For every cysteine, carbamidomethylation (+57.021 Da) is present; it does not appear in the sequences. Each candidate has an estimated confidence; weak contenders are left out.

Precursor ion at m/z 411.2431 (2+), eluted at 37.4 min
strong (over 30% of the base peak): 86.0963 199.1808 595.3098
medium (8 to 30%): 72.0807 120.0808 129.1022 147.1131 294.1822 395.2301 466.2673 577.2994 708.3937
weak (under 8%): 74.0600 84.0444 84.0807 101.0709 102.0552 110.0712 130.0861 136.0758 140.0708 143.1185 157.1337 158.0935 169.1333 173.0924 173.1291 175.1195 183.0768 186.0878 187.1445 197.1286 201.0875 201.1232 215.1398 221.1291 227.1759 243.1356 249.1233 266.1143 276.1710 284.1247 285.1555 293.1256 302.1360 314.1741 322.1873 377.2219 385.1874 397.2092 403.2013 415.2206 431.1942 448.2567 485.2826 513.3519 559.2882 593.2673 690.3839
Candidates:
* LIEATFK [99%]
Mods: none
Precursor error: +2.7 ppm
Matched intensity: 86%
Bonds covered: 6 of 6
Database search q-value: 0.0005
Stretches of unproven order: none
Identified fragments:
| m/z | ion |
|---|---|
| 74.0600 | immonium T |
| 84.0444 | immonium E-H2O |
| 84.0807 | immonium K-NH3 |
| 86.0963 | immonium L/I |
| 102.0552 | immonium E |
| 120.0808 | immonium F |
| 129.1022 | y1-H2O |
| 130.0861 | y1-NH3 |
| 147.1131 | y1 |
| 173.0924 | AT internal |
| 183.0768 | EA-H2O internal |
| 199.1808 | a2 |
| 201.0875 | EA internal |
| 215.1398 | IE-CO internal |
| 221.1291 | TF-CO internal |
| 227.1759 | b2 |
| 243.1356 | IE internal |
| 249.1233 | TF internal |
| 276.1710 | y2-H2O |
| 284.1247 | EAT-H2O internal |
| 294.1822 | y2 |
| 302.1360 | EAT internal |
| 314.1741 | IEA internal |
| 377.2219 | y3-H2O |
| 395.2301 | y3 |
| 415.2206 | IEAT internal |
| 448.2567 | y4-H2O |
| 466.2673 | y4 |
| 577.2994 | y5-H2O |
| 595.3098 | y5 |
| 690.3839 | y6-H2O |
| 708.3937 | y6 |

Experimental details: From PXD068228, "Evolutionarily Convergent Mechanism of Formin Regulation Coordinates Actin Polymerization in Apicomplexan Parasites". The material is from Toxoplasma gondii ME49. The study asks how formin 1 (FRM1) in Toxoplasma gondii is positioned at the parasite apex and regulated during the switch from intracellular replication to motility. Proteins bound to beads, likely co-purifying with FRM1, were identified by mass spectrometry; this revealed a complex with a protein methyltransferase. The digest was prepared with trypsin. Run on Orbitrap Eclipse.